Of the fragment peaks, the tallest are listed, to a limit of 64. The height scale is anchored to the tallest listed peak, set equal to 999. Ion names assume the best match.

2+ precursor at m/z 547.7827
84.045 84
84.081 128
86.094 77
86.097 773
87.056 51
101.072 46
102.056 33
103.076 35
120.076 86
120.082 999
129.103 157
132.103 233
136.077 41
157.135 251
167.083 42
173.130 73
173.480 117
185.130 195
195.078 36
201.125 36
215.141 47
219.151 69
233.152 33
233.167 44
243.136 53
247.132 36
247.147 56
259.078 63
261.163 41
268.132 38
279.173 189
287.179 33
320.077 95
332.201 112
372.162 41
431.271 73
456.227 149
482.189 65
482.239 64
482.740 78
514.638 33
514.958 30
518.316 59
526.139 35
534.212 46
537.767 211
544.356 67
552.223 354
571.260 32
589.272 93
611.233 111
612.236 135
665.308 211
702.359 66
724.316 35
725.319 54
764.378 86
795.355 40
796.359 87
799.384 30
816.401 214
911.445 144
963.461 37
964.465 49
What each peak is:
imm E-18	84.045
imm L/I	86.097
imm N	87.056
a1	101.072
imm E	102.056
imm F	120.082
y1	132.103
b2-17	259.078
y2-18	261.163
y2	279.173
b3-17	372.162
b5-18	571.260
b5	589.272
b6	702.359
b7	816.401
Proposed sequence: QM[Oxidation]LEALNFL
How sure: 99%
Monoisotopic mass: 1093.5478 Da
Matched intensity: 41%
Bond coverage: 4 of 8
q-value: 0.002
Taxon: Homo sapiens

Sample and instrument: The material is from Homo sapiens. Conditions of this sample: run type: fraction series; strain: SK-N-MC expressing HLA-A*02:01; material: cells; health: Ewing sarcoma; treatment: interferon gamma; dose: 100 IU/mL; time: 24 h; extract: HLA class I peptides (bb7.2 immunoprecipitation); fraction: 4. No enzymatic digestion preceded the measurement of these peptides. Instrument: Orbitrap Fusion; fragmentation: HCD.